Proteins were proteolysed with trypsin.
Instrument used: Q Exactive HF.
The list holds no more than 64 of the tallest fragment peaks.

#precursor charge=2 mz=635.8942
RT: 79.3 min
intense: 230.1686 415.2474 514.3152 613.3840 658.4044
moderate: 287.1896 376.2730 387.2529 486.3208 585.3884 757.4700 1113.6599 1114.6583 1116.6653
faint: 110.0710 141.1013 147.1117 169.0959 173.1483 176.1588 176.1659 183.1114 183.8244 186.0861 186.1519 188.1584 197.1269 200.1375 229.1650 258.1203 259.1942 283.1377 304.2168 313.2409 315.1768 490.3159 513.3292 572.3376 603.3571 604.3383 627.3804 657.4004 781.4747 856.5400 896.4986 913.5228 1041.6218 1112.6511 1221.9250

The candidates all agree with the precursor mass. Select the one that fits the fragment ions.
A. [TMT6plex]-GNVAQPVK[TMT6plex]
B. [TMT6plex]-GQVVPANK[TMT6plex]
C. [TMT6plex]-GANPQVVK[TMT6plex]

B, sequence [TMT6plex]-GQVVPANK[TMT6plex].

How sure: 99%
Fragment annotation:
141.1013	internal-PA-CO
169.0959	internal-PA
186.0861	internal-AN
197.1269	internal-VP
230.1686	whole tag
259.1942	a1+
283.1377	internal-PAN
287.1896	b1+
376.2730	y1+
387.2529	a2+
415.2474	b2+
486.3208	a3+
490.3159	y2+
514.3152	b3+
585.3884	a4+
613.3840	b4+
627.3804	parent-NH3++
658.4044	y4+
757.4700	y5+
781.4747	b6+
856.5400	y6+